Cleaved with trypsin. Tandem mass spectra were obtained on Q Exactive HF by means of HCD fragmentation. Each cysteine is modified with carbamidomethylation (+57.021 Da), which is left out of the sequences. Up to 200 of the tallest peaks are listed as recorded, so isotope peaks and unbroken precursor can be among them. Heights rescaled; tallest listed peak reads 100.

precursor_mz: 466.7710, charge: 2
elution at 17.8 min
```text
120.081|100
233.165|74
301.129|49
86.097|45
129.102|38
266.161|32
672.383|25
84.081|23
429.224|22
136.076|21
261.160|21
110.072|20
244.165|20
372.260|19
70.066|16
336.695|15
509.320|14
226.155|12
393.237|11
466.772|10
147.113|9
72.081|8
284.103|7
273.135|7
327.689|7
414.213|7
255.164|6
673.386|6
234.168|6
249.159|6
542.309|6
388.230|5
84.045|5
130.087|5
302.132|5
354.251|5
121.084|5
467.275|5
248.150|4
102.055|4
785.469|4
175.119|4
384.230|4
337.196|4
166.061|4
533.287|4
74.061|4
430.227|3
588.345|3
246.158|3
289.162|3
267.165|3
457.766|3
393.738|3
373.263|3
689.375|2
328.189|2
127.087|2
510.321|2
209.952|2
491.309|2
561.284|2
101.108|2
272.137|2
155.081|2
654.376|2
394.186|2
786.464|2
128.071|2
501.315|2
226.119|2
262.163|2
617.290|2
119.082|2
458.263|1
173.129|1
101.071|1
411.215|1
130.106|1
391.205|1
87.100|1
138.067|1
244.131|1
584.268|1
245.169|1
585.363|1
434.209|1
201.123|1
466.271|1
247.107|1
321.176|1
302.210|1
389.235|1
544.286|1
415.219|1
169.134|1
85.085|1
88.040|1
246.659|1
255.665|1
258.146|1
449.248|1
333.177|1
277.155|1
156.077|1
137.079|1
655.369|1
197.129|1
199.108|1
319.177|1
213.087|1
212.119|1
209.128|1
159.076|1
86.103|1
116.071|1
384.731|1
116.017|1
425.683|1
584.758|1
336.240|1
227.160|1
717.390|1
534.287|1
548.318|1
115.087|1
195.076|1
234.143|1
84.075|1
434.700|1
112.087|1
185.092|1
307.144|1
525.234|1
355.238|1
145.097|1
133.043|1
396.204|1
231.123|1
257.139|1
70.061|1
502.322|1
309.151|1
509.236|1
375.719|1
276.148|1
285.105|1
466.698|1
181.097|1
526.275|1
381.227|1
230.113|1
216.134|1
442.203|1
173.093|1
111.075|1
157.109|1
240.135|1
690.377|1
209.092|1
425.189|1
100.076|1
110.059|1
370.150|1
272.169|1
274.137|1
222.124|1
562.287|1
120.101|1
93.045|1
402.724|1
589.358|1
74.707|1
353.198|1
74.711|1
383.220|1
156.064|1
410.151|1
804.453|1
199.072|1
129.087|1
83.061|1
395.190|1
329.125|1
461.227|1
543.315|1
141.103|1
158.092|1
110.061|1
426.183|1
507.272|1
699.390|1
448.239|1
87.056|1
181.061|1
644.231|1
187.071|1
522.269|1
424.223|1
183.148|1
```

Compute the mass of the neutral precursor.
With 1.00728 as the proton mass, (m/z − 1.00728) × 2 = 931.527 Da.

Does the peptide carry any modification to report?
No modification to report.

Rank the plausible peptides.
{"FLYHKPK": "very strong, 99%"}

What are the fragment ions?
70.066 [Imm-P] | 84.081 [Imm-K-NH3] | 85.085 [Imm-K-NH3 isotope] | 86.097 [Imm-L/I] | 87.100 [Imm-L/I isotope] | 101.108 [Imm-K] | 110.072 [Imm-H] | 111.075 [Imm-H isotope] | 120.081 [Imm-F] | 121.084 [Imm-F isotope] | 129.102 [y1-H2O] | 130.087 [y1-NH3] | 130.106 [y1-H2O isotope] | 136.076 [Imm-Y] | 137.079 [Imm-Y isotope] | 147.113 [y1] | 226.155 [y2-H2O] | 227.160 [y2-H2O isotope] | 233.165 [a2] | 234.168 [a2 isotope] | 244.165 [y2] | 245.169 [y2 isotope] | 249.159 [internal LY-CO] | 255.164 [y4++] | 255.665 [y4++ isotope] | 261.160 [b2] | 262.163 [b2 isotope] | 266.161 [internal HK] | 267.165 [internal HK isotope] | 272.137 [b4-H2O++] | 273.135 [internal YH-CO] | 274.137 [internal YH-CO isotope] | 277.155 [internal LY] | 301.129 [internal YH] | 302.132 [internal YH isotope] | 336.695 [y5++] | 337.196 [y5++ isotope] | 354.251 [y3-H2O] | 355.238 [y3-NH3] | 372.260 [y3] | 373.263 [y3 isotope] | 393.237 [y6++] | 393.738 [y6++ isotope] | 414.213 [internal LYH] | 415.219 [internal LYH isotope] | 424.223 [b3] | 429.224 [internal YHK] | 430.227 [internal YHK isotope] | 457.766 [prec-H2O++] | 466.772 [prec++] | 467.275 [prec++ isotope] | 491.309 [y4-H2O] | 509.320 [y4] | 510.321 [y4 isotope] | 526.275 [internal YHKP] | 533.287 [a4] | 534.287 [a4 isotope] | 542.309 [internal LYHK] | 543.315 [internal LYHK isotope] | 561.284 [b4] | 562.287 [b4 isotope] | 672.383 [y5] | 673.386 [y5 isotope] | 689.375 [b5] | 690.377 [b5 isotope] | 785.469 [y6]

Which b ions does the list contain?
b2, b3, b4 and b5.

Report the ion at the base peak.
The identity of the m/z 120.081 peak is Imm-F: the immonium ion of phenylalanine.

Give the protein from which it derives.
Protein AMBP (AMBP, A0A452R8V9, Ursus americanus), residues 107 to 113; number of other genes with the same peptide: 2.

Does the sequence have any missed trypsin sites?
Missed sites: 0.